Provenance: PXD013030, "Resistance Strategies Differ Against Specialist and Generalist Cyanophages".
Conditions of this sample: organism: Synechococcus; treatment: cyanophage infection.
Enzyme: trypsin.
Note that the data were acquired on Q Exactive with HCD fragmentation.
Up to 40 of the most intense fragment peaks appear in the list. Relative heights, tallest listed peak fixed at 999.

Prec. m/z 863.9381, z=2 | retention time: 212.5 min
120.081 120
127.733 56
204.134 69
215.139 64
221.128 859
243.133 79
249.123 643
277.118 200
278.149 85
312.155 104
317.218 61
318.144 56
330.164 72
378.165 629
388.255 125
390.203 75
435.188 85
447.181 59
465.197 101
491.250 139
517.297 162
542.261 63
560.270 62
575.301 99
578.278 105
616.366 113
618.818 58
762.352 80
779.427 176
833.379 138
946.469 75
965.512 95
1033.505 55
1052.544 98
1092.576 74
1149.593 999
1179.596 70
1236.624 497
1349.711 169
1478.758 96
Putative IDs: unknown
Neutral mass: 1725.862 Da